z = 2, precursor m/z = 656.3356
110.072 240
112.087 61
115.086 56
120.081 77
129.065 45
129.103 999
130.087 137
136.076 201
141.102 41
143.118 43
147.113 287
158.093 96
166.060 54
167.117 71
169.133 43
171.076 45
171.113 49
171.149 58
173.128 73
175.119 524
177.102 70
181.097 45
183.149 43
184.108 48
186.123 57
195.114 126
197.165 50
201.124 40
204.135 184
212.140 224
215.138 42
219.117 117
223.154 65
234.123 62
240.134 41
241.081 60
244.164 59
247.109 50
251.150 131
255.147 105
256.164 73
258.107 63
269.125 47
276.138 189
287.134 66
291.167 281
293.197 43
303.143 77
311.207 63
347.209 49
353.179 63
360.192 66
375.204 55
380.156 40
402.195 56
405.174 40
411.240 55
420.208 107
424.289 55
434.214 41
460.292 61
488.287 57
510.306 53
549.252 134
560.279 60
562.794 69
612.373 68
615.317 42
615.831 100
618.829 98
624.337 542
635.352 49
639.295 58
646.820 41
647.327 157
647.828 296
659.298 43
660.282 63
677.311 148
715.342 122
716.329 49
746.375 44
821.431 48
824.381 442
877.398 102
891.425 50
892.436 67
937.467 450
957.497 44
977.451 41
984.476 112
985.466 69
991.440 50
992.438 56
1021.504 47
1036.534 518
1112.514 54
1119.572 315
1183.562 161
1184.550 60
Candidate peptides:
1. KM[+15.9949]VLFQEESGK | 99%
Precursor mass error: +2.0 ppm
Intensity explained: 56%
Cleavages seen: 10 of 10
Observed mass: 1310.657 Da
Order taken from the database: none
Fragment assignments: y1 +K at 147.113, y2 +G at 204.135, y3 +S at 291.167, y4 +E at 420.208, y5 +E at 549.252, y6 +Q at 677.311, y7 +F at 824.381, y8 +L at 937.467, y9 +V at 1036.534, y10 +M[+15.9949] at 1183.562, b2 +KM[+15.9949] at 276.138, b3 +V at 375.204, b4 +L at 488.287, b5 +F at 635.352, b8 +QEE at 1021.504, y1-H2O at 129.103, y1-NH3 at 130.087, y2-H2O at 186.123, y4-H2O at 402.195, y6-H2O at 659.298, y6-NH3 at 660.282, y10-CH4SO at 1119.572, b2-CH4SO at 212.140, b3-CH4SO at 311.207, b4-CH4SO at 424.289, a3 at 347.209, a4 at 460.292, p-CH4SO^2 at 624.337, p-H2O^2 at 647.327, p-NH3^2 at 647.828, int. FQE at 405.174, immonium F at 120.081

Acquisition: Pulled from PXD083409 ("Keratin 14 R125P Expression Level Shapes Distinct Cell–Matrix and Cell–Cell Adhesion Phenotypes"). The biological material was derived from Homo sapiens. Sample conditions: material: integrin adhesion complexes from keratinocytes; time: 72 h culture; extract: DTBP-crosslinked integrin adhesion complex isolation, in-gel trypsin digestion. The digesting enzyme was trypsin. Instrument for these spectra: Q Exactive HF.